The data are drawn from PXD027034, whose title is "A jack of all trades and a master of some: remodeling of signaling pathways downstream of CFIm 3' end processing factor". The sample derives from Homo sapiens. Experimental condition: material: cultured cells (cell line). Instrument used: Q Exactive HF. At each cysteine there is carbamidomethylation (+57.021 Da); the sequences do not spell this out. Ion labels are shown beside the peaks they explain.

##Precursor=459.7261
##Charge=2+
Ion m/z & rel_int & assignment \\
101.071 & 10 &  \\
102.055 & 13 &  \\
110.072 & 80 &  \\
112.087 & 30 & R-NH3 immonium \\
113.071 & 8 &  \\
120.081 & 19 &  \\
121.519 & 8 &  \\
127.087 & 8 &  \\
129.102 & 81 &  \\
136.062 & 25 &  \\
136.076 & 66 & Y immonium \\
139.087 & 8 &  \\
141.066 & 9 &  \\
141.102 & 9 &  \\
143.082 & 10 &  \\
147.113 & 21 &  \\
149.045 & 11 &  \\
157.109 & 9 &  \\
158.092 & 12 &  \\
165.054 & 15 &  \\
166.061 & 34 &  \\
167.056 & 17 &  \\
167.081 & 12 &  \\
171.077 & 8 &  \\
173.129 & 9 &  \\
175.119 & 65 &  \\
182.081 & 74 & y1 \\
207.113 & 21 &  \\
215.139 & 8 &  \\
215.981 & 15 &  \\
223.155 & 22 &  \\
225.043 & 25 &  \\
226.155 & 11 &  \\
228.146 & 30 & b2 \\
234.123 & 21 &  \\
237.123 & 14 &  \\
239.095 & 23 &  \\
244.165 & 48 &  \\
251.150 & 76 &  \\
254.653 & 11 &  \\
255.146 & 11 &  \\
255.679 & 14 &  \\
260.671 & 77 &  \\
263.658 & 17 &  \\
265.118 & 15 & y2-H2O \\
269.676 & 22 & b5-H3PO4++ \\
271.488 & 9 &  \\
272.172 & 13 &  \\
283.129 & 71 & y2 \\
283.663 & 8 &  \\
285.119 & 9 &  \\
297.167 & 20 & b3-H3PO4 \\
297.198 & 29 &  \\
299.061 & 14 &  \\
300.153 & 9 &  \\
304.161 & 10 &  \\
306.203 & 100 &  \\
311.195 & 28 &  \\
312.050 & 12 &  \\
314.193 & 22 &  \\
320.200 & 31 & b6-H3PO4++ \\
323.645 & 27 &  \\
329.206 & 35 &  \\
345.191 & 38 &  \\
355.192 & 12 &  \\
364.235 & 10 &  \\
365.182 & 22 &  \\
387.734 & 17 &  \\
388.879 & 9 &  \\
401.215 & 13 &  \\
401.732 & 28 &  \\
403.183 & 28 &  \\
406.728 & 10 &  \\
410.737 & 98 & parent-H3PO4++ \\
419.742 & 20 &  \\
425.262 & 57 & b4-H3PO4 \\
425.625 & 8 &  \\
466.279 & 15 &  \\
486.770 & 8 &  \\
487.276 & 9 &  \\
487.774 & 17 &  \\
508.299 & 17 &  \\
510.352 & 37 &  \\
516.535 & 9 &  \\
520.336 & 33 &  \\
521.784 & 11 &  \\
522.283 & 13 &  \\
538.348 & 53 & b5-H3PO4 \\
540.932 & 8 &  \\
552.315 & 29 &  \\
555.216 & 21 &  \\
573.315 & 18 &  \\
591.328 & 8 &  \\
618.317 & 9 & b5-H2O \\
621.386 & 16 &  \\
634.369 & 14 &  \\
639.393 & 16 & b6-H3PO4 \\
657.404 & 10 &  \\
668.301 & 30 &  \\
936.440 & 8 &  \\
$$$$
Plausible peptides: {"RAS[+79.9663]KLTY": "99%"}
Error: +0.5 ppm | Intensity explained: 25% | Protein: Ankyrin repeat domain-containing protein 40 (ANKRD40, Q6AI12) | Protein positions: 362-368 | Observed mass: 917.438 Da